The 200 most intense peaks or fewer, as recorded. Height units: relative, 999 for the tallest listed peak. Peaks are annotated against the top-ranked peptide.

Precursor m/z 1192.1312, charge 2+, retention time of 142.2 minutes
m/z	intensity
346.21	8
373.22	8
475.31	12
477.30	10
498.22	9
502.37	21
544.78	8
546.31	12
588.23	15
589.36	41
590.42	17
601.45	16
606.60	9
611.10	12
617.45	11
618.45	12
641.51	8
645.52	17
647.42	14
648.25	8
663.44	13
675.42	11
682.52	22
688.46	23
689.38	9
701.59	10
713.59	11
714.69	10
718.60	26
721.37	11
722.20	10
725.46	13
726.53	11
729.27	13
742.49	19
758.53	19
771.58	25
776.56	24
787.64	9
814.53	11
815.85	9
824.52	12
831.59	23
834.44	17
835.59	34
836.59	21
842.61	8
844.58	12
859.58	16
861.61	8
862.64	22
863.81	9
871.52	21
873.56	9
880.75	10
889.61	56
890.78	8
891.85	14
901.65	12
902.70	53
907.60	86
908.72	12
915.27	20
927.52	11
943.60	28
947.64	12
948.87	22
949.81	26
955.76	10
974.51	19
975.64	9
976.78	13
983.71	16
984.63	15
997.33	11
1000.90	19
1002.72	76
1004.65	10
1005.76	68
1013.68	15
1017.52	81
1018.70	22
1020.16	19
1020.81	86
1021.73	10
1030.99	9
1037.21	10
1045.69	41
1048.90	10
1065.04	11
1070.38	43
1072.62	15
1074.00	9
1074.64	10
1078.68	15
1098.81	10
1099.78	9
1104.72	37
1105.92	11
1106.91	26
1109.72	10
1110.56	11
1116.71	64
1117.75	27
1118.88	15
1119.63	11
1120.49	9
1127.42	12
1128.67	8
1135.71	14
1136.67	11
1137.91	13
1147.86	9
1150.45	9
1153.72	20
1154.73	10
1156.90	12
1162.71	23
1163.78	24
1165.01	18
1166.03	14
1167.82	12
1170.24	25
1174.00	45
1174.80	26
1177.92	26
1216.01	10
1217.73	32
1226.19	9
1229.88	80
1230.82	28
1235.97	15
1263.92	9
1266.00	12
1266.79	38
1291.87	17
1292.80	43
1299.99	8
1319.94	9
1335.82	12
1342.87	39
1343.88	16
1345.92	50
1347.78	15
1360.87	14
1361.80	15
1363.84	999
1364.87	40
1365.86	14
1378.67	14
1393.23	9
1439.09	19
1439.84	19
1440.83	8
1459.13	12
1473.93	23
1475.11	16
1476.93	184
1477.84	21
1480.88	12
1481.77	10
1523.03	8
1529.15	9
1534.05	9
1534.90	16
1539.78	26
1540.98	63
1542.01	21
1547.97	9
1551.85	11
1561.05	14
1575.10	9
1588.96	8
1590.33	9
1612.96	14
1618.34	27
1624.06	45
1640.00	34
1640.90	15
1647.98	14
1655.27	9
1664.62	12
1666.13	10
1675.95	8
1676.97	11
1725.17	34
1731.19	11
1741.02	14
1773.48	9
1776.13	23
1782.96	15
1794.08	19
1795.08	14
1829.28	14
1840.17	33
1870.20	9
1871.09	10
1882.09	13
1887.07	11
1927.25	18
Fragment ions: {"502.37": "y4", "682.52": "y12(2+)", "771.58": "y7", "889.61": "b8-H2O", "890.78": "b8-H2O iso1", "907.60": "b8", "1002.72": "b9-H2O", "1005.76": "y9", "1020.81": "b9", "1021.73": "b9 iso1", "1070.38": "y19(2+)", "1106.91": "y10", "1266.79": "y11", "1345.92": "y12-H2O", "1363.84": "y12", "1364.87": "y12 iso1", "1476.93": "y13", "1477.84": "y13 iso1", "1624.06": "y14", "1725.17": "y15", "1840.17": "y16"}
Call: MLLGEDTFLPC(cam)TPHGIVELLK 90%
Formula: C108H175N25O31S2; Precursor mass error: +6.3 ppm; Source protein: Bifunctional protein FolD (folD, P54382); Position in protein: 130-150; Organism: Bacillus subtilis; Precursor neutral mass: 2382.248 Da; Order not fixed by the main ion series: M1-L2, L3-E5, P13-H14, G15-V17, E18-K21

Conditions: Species sampled: Bacillus subtilis subsp. subtilis str. 168. The sample: strain: 168 trp+; material: cells; extract: trypsin digest; method: LTQ Orbitrap Elite, CID. The proteins had been digested by trypsin. The fragmentation method was CID. Fragment tolerance: 0.5 m/z.